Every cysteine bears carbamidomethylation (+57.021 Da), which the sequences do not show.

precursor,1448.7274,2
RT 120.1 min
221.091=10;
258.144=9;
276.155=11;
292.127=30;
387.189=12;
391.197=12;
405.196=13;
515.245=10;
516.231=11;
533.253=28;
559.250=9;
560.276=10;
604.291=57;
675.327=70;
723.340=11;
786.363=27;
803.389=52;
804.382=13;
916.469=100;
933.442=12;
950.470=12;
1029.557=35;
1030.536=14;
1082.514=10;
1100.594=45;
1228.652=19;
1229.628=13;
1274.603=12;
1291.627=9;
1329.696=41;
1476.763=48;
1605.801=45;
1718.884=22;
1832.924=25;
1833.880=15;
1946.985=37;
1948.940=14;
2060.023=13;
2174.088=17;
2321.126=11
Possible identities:
* GYAVGQFNLNNLEFTQAILQAAQEEK - very strong
Modifications: none
Error: -0.0 ppm
Explained intensity: 90%
Bond coverage: 21 of 25
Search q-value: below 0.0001
Species: Bacillus atrophaeus
Measured neutral mass: 2895.440 Da
Residues whose order the peaks leave open: G1-Y2, G5-F7, E25-K26
Ions assigned: y2+ 276.16; y3+ 405.20; y4+ 533.25; y5+ 604.29; y6+ 675.33; y7+ 803.39; y8+ 916.47; y9+ 1029.56; y10+ 1100.59; y11+ 1228.65; y12+ 1329.70; y13+ 1476.76; y14+ 1605.80; y15+ 1718.88; y16+ 1832.92; y17+ 1946.99; y18++ 1030.54; y19+ 2174.09; b2+ 221.09; b3+ 292.13; b4+ 391.20; b7+ 723.34; b9+ 950.47; b12+ 1291.63; y2-H2O+ 258.14; y3-H2O+ 387.19; y4-H2O+ 515.25; y4-NH3+ 516.23; y7-NH3+ 786.36; b6-NH3+ 559.25; b9-NH3+ 933.44; b12-NH3+ 1274.60

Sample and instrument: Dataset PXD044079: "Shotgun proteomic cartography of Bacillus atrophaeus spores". Source species: Bacillus atrophaeus ATCC 9372. Sample details: strain: ATCC 9372; material: spores; extract: SDS-PAGE single band, trypsin digest. The proteins were cleaved with trypsin. Recorded on Q Exactive HF.